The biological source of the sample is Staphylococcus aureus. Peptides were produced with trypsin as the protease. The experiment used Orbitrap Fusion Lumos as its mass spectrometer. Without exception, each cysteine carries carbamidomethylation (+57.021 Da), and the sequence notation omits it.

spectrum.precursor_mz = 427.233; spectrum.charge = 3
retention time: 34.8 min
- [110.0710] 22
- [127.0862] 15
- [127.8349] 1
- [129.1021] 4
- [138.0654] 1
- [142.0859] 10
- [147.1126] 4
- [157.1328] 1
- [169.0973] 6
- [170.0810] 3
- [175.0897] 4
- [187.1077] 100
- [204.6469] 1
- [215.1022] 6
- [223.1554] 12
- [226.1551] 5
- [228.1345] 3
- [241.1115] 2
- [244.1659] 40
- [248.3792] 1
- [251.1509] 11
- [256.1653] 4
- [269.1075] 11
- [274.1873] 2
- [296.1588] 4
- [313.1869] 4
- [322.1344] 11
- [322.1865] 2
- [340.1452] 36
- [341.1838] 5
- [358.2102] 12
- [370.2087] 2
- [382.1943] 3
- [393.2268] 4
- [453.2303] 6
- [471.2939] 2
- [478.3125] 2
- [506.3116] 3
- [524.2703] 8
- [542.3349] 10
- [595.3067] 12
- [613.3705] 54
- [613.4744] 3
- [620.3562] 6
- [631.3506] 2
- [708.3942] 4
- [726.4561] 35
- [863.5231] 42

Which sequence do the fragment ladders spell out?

At charge 3+, a precursor m/z of 427.233 gives a neutral mass of 1278.677 Da.

y ladder, read from the C-terminal end, beginning with water plus a proton (19.018):
y1 147.1126: +128.0948 = K
y2 244.1659: +97.0533 = P
y3 358.2102: +114.0443 = N
y4 471.2939: +113.0837 = L/I
y5 542.3349: +71.0410 = A
y6 613.3705: +71.0356 = A
y7 726.4561: +113.0856 = L/I
y8 863.5231: +137.0670 = H
Mass difference, last y ion to MH+: 416.16 = an unresolved gap

Reading, N- to C-terminus: <gap 416.16>HLAALNPK (unresolved stretches are given as masses). L stands for leucine or isoleucine, which have the same mass.

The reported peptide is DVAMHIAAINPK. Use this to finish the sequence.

The gap of 416.16 is DVAM, calculated 416.173.
Whole peptide: calculated 1278.675 Da, measured 1278.677.

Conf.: 99%
Assigned peaks: 147.1126 y1 | 244.1659 y2 | 358.2102 y3 | 471.2939 y4 | 542.3349 y5 | 613.3705 y6 | 726.4561 y7 | 863.5231 y8 | 215.1022 b2 | 129.1021 y1-18 | 226.1551 y2-18 | 341.1838 y3-17 | 187.1077 a2 | 223.1554 int(HI-28) | 228.1345 int(IN) | 241.1115 int(MH-28) | 251.1509 int(HI) | 256.1653 int(IAA) | 269.1075 int(MH) | 322.1865 int(HIA) | 340.1452 int(AMH) | 370.2087 int(AAIN) | 382.1943 int(MHI) | 393.2268 int(HIAA) | 453.2303 int(AMHI) | 110.0710 H immonium